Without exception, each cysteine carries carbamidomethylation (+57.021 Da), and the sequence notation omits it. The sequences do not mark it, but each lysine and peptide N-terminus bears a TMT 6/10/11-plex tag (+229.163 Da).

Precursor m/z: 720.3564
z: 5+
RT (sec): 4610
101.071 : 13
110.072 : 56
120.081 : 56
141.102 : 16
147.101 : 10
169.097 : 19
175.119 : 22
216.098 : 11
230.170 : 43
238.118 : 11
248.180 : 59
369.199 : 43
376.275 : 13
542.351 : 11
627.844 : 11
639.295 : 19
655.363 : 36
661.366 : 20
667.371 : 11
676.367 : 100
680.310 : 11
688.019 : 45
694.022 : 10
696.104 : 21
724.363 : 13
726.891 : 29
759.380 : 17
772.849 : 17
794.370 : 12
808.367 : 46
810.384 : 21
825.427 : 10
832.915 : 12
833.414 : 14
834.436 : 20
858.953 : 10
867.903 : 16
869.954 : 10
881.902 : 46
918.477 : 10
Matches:
1. S[+79.9663]LEPSENVHGAGGAFPASQTPSKPASADGHR - more likely than not, 80%
2. SLEPS[+79.9663]ENVHGAGGAFPASQTPSKPASADGHR - less likely, 5%
The fragments leave the site open.
Source protein: Proto-oncogene tyrosine-protein kinase Src (Src, P05480) | Protein positions: 17-47 | Species: Mus musculus | Measured neutral mass: 3596.746 Da
Ions assigned (first sequence): y11^2 = 676.37 | imm F = 120.08 | imm H = 110.07 | b15^2 = 881.90 | b14^2 = 808.37 | tag ion = 230.17 | y3 = 369.20 | y12^2 = 726.89 | y1 = 175.12 | y8 = 810.38 | y14^2 = 834.44 | b3 = 639.30 | internal PA = 169.10 | b14-98^2 = 759.38 | b13^2 = 772.85 | internal PA-28 = 141.10 | b15-98^2 isotope = 833.41 | imm Q = 101.07 | b15-98^2 = 832.92 | b10^2 = 680.31 | y10^2 = 627.84 | internal PSK = 542.35 | internal SQ = 216.10 | y16^2 = 918.48 | y14-18^2 = 825.43 | y15^2 = 869.95

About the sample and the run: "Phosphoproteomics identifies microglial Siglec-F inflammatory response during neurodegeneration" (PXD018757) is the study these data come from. The biological material was derived from Mus musculus. Conditions of this sample: method: TMT labelled, phosphopeptide enrichment, LC-MS/MS. Digestion of the proteins employed trypsin. Spectra were acquired by HCD fragmentation.